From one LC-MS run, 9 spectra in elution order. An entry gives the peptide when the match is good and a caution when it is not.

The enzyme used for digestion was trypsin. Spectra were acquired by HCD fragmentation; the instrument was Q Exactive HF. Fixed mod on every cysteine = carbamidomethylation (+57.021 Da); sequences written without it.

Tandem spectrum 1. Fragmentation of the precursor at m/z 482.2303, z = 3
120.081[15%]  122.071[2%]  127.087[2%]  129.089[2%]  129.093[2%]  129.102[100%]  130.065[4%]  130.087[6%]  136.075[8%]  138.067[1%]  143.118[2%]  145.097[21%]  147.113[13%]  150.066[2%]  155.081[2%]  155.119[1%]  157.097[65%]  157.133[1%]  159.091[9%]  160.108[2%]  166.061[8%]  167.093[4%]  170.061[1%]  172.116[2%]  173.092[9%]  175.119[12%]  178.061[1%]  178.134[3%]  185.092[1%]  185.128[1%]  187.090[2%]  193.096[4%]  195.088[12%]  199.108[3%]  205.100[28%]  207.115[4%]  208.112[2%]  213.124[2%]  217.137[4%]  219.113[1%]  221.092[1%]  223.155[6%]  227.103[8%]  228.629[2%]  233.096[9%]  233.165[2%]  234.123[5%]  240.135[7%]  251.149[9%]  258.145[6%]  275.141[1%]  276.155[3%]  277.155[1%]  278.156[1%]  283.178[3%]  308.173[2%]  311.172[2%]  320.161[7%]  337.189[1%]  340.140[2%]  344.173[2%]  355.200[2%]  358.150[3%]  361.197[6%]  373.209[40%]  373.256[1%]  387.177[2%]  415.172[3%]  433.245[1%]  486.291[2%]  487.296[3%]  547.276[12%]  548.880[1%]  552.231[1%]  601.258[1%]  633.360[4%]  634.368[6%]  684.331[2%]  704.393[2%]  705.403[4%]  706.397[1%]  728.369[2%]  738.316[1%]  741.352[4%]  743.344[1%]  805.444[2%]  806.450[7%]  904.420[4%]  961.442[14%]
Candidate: TMLHGYGHWWR selected as M+1, probability 0.99
Modified residues: none; Residues the ladder does not order: T1-M2, L3-H4
Annotated peaks: 136.075: imm(Y), 159.091: imm(W), 175.119: y1, 205.100: a2, 233.096: b2, 344.173: y2-NH3, 361.197: y2, 547.276: y3, 684.331: y4, 741.352: y5, 904.420: y6, 961.442: y7

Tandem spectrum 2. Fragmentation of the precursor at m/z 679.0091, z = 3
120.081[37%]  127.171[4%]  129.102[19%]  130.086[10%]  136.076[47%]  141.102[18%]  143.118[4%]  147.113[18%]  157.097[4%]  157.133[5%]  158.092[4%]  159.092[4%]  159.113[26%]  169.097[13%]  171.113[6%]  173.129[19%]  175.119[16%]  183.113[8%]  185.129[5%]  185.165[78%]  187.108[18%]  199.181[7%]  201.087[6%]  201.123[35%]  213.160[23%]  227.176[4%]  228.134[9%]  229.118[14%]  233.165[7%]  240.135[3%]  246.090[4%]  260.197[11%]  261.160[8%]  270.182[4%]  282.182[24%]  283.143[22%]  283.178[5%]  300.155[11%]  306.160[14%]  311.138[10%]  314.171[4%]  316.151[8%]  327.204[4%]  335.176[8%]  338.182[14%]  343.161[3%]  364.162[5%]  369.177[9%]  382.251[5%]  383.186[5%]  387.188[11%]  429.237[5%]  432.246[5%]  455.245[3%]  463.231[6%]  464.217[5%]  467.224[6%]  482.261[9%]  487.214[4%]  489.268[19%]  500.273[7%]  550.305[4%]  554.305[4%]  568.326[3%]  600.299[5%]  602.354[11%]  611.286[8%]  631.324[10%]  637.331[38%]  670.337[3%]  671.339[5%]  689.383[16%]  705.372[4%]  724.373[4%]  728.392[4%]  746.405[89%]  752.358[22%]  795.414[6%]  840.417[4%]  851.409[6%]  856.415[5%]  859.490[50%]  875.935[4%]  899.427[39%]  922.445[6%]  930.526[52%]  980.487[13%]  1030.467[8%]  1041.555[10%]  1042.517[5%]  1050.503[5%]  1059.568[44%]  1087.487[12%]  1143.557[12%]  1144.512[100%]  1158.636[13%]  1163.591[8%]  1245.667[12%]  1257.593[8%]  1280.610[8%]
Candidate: VSPANATLHYGQAIFEGMK selected as M+1, probability 0.99
Modified residues: none; Residues the ladder does not order: V1-S2, N5-L8, G11-Q12, G17-M18
Annotated peaks: 120.081: imm(F), 129.102: y1-H2O, 130.086: y1-NH3, 136.076: imm(Y), 147.113: y1, 159.113: a2, 169.097: b2-H2O, 187.108: b2, 335.176: y3, 464.217: y4, 611.286: y5, 724.373: y6, 795.414: y7, 840.417: y15²⁺, 875.935: y16²⁺, 980.487: y9, 1143.557: y10, 1280.610: y11

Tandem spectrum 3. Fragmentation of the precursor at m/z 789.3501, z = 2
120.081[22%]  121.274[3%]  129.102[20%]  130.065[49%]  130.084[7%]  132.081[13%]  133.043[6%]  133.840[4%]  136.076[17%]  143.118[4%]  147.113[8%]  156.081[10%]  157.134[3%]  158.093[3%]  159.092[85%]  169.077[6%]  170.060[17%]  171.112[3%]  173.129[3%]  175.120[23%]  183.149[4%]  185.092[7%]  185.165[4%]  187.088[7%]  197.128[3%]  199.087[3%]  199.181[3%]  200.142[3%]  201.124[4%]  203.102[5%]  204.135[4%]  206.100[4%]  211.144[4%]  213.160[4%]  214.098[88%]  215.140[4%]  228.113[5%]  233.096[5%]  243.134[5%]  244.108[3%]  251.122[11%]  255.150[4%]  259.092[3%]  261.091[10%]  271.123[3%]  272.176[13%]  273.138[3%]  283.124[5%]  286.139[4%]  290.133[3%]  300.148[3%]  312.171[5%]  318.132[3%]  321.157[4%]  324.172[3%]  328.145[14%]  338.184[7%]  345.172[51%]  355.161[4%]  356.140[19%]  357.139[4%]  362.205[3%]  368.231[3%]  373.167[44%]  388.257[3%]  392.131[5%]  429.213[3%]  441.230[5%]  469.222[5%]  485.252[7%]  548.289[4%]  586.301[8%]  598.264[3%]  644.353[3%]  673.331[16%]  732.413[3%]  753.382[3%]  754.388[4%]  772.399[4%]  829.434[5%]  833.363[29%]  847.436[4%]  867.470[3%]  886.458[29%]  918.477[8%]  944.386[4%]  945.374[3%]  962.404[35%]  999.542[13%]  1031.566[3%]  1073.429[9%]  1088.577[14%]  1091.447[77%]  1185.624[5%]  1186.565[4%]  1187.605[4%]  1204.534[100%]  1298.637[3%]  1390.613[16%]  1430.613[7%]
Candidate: WWIEECSTFYR selected as M+1, probability 0.99
Modified residues: only the fixed ones; Residues the ladder does not order: none
Annotated peaks: 120.081: imm(F), 133.043: imm(C(cam)), 136.076: imm(Y), 158.093: y1-NH3, 159.092: imm(W), 175.120: y1, 215.140: int IE-CO, 243.134: int IE, 259.092: int EE, 321.157: y2-NH3, 338.184: y2, 345.172: a2, 373.167: b2, 429.213: int WIE, 485.252: y3, 586.301: y4, 673.331: y5, 833.363: y6, 944.386: y7-H2O, 945.374: y7-NH3, 962.404: y7, 1073.429: y8-H2O, 1091.447: y8, 1204.534: y9, 1390.613: y10

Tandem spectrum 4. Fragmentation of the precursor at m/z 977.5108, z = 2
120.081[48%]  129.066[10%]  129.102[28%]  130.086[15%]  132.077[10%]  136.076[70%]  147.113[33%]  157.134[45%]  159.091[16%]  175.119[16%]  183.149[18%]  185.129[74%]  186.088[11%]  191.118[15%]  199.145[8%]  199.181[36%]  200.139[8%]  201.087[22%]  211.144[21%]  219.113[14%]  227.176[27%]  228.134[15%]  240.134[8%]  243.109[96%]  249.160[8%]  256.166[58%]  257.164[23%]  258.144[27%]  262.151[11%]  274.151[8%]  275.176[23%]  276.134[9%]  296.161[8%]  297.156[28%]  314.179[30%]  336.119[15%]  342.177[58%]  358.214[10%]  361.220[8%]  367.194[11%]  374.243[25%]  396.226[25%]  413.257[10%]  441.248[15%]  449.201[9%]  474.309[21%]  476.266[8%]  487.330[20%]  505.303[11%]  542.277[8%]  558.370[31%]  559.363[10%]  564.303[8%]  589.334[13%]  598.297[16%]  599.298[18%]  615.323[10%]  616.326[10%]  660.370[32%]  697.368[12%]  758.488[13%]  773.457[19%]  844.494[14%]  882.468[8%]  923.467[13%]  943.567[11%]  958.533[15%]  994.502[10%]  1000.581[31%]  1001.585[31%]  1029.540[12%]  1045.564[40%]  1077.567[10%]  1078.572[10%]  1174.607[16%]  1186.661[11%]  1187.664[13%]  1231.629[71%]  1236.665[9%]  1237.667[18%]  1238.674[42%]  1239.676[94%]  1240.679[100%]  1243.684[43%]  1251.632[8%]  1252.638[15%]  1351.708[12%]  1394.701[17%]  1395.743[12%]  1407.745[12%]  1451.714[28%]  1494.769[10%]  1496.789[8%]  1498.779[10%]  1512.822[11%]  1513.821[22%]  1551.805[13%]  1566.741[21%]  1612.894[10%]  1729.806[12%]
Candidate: unidentified

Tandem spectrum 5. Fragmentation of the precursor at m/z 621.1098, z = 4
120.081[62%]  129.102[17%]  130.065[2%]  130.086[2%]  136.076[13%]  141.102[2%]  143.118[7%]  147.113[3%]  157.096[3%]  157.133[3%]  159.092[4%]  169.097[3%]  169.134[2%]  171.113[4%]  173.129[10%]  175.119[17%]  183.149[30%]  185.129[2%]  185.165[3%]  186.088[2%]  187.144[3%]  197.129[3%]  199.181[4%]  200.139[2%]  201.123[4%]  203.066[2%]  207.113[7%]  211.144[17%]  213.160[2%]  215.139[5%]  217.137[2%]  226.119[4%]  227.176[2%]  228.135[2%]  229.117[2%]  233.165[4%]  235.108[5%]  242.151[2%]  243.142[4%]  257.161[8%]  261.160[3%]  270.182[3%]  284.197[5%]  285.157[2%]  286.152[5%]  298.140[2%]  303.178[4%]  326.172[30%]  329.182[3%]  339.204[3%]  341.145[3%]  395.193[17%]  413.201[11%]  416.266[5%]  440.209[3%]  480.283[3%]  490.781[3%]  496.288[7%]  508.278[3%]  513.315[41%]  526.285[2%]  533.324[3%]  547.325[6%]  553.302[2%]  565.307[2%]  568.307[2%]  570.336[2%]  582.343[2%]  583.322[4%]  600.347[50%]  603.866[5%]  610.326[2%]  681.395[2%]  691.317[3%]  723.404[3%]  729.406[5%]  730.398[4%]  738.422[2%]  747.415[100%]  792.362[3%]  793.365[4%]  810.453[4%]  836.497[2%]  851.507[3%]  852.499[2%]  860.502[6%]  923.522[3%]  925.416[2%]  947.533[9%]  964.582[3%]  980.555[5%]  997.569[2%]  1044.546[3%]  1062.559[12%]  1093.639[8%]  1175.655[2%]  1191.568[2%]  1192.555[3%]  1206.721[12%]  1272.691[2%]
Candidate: NKKPDQVIGIIPIDSIFSPIQR selected as M+3, probability 0.95
Modified residues: none; Residues the ladder does not order: N1-K2, K3-D5, Q6-V7, I8-G9
Annotated peaks: 120.081: imm(F), 143.118: int IG-CO, 171.113: int IG, 173.129: int SI-CO, 175.119: y1, 183.149: int IP-CO, 185.165: int VI-CO, 199.181: int II-CO, 200.139: int QV-CO, 201.123: int SI, 203.066: int DS, 207.113: int FS-CO, 211.144: int IP, 213.160: int VI, 226.119: b2-NH3, 227.176: int II, 228.135: int QV, 229.117: int ID, 233.165: int IF-CO, 235.108: int FS, 242.151: int IQ, 243.142: b2, 257.161: y4²⁺, 261.160: int IF, 270.182: int VIG, 284.197: int IGI, 286.152: y2-NH3, 303.178: y2, 326.172: int PID, 339.204: int PIQ, 341.145: int PDQ, 413.201: int PIDS, 416.266: y3, 490.781: b9²⁺, 496.288: y4-NH3, 513.315: y4, 526.285: int PIDSI, 547.325: b10²⁺, 553.302: int PDQVI, 565.307: b5-H2O, 582.343: y5-H2O, 583.322: b5, 600.347: y5, 603.866: b11²⁺, 729.406: y6-H2O, 730.398: y6-NH3, 747.415: y6, 810.453: b7, 860.502: y7, 947.533: y8, 980.555: b9, 1044.546: y9-H2O, 1062.559: y9, 1093.639: b10, 1175.655: y10, 1206.721: b11, 1272.691: y11

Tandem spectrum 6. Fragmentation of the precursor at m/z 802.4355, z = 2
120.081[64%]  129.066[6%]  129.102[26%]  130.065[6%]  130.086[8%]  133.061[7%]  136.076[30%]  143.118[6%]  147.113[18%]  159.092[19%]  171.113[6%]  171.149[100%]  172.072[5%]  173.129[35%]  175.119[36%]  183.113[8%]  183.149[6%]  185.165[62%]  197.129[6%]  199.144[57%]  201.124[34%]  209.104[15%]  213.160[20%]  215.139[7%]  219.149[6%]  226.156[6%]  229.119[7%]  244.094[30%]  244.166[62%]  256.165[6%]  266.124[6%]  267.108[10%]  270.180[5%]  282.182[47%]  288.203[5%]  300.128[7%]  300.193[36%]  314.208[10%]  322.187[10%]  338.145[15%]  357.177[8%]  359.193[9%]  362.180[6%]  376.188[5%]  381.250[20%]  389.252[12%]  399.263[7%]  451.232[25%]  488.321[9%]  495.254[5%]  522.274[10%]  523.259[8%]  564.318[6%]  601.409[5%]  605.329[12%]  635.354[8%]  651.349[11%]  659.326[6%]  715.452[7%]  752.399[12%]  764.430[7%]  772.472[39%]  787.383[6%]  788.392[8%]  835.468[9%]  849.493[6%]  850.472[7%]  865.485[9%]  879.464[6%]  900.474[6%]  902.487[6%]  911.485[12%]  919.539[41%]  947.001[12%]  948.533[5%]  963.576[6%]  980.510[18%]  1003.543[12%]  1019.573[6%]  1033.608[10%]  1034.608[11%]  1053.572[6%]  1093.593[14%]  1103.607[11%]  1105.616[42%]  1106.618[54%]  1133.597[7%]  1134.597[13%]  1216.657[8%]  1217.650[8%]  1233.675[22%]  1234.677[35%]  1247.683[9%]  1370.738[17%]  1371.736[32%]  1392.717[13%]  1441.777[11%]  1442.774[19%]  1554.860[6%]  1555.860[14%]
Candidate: no confident match

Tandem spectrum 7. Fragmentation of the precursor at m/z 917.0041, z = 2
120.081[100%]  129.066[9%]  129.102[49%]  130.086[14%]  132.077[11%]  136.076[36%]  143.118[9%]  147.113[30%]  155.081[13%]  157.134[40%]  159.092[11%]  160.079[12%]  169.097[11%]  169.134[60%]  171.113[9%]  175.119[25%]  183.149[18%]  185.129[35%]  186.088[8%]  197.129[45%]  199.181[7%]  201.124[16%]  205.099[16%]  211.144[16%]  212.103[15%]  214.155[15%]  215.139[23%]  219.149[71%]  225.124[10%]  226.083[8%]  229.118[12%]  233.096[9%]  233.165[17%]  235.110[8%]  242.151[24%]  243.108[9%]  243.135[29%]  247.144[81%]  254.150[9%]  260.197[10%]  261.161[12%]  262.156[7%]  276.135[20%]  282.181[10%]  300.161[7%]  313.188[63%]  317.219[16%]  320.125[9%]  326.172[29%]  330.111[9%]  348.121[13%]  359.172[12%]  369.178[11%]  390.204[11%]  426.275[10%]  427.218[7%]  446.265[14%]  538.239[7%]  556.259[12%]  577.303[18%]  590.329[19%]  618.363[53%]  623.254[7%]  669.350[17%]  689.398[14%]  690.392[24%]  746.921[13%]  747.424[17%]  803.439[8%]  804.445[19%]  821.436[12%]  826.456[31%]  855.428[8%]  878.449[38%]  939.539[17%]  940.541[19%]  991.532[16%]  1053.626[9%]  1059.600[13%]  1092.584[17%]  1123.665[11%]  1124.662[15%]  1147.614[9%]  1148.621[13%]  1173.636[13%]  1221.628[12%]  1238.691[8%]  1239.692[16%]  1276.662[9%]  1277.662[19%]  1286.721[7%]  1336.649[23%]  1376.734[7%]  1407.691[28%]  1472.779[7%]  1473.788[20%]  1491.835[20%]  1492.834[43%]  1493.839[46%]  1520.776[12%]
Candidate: VFLPVETELWPNFLK selected as M+1, probability 0.90
Modified residues: none; Residues the ladder does not order: V1-F2, P4-V5, T7-L9, P11-F13
Annotated peaks: 120.081: imm(F), 129.102: y1-H2O, 130.086: y1-NH3, 147.113: y1, 159.092: imm(W), 219.149: a2, 247.144: b2, 260.197: y2, 326.172: int PVE, 359.172: int PNF, 427.218: int PVET, 556.259: int PVETE, 618.363: y5, 669.350: int PVETEL, 804.445: y6, 1147.614: y9, 1148.621: y9 13C, 1276.662: y10, 1277.662: y10 13C, 1472.779: y12, 1473.788: y12 13C

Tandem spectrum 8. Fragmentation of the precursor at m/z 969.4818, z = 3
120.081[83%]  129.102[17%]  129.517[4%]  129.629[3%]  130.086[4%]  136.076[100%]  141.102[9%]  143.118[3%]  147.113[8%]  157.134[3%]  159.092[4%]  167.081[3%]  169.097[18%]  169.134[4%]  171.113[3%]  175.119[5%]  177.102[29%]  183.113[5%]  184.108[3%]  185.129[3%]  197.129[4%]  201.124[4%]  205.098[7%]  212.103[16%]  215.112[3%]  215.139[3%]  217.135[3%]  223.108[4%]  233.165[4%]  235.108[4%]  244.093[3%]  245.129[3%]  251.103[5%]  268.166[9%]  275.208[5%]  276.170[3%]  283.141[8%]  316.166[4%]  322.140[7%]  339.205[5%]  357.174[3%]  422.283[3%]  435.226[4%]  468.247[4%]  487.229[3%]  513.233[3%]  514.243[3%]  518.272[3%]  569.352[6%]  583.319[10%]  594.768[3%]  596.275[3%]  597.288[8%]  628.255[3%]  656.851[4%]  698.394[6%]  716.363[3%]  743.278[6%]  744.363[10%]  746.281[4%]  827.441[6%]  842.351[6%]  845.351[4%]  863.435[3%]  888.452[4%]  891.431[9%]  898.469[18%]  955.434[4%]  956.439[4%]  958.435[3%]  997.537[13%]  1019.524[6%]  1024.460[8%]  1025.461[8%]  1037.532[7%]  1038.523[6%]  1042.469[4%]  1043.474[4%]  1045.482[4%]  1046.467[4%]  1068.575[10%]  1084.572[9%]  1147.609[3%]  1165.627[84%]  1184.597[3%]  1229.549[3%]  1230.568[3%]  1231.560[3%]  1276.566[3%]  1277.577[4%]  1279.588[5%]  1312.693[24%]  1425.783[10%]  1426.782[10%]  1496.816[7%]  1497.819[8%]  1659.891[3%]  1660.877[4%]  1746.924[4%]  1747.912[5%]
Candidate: GFPNASEEDVLSYALFPAVAEEFFKK selected as M+1, probability 0.99
Modified residues: none; Residues the ladder does not order: G1-F2, P3-A5, S6-L11
Annotated peaks: 120.081: imm(F), 129.102: y1-H2O, 130.086: y1-NH3, 136.076: imm(Y), 141.102: int PA-CO, 143.118: int AV-CO, 147.113: y1, 157.134: int AL-CO, 169.097: int PA, 171.113: int AV, 177.102: a2, 183.113: int LS-H2O, 184.108: int PN-CO, 185.129: int AL, 201.124: int LS, 205.098: b2, 212.103: int PN, 217.135: int FP-CO, 223.108: int SY-CO, 235.108: int YA, 245.129: int FP, 251.103: int SY, 268.166: int PAV, 275.208: y2, 276.170: int FK, 283.141: int PNA, 316.166: int FPA, 322.140: int SYA, 339.205: int PAVA, 422.283: y3, 435.226: int LSYA, 468.247: int PAVAE, 487.229: b5, 569.352: y4, 583.319: y10²⁺, 597.288: int PAVAEE, 628.255: int PNASEE, 656.851: y11²⁺, 698.394: y5, 827.441: y6, 898.469: y7, 997.537: y8, 1068.575: y9, 1147.609: y10-H2O, 1165.627: y10, 1229.549: b12-NH3, 1312.693: y11, 1425.783: y12, 1426.782: y12 13C, 1496.816: y13, 1497.819: y13 13C, 1659.891: y14, 1746.924: y15

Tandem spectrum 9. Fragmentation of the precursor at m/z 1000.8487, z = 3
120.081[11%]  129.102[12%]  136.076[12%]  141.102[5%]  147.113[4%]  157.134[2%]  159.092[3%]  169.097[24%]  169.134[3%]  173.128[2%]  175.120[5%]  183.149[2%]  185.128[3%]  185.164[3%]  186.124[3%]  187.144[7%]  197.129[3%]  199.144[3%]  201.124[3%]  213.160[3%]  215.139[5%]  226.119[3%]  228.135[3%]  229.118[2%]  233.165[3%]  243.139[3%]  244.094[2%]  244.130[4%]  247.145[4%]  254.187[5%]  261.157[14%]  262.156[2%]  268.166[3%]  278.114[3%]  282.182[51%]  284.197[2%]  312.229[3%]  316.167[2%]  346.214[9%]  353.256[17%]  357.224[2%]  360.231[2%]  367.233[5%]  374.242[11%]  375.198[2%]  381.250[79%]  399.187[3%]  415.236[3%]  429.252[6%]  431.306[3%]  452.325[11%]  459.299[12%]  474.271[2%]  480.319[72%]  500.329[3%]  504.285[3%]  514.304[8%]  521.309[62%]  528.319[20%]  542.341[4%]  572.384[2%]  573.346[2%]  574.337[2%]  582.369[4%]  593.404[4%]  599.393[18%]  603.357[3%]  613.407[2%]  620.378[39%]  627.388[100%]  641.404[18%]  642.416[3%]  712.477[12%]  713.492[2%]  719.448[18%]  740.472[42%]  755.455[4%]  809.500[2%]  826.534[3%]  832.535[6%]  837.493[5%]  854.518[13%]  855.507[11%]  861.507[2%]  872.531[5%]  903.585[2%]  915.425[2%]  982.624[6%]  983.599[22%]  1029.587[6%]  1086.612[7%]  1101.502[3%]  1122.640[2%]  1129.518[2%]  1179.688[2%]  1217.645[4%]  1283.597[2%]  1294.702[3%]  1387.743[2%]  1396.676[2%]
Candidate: ELGADQVMAWPTAEIAVMGPAGAANIIFR selected as M+1, probability 0.30; VPAVPVRNLHQSGFSLSGSQADDHVARR, probability 0.15
Another sequence also explains some of the peaks.
Annotated peaks, assuming the first: 120.081: imm(F), 159.092: imm(W), 175.120: y1, 215.139: a2, 861.507: y8, 915.425: b9, 1029.587: y10, 1086.612: y11, 1101.502: b10, 1217.645: y12, 1387.743: y14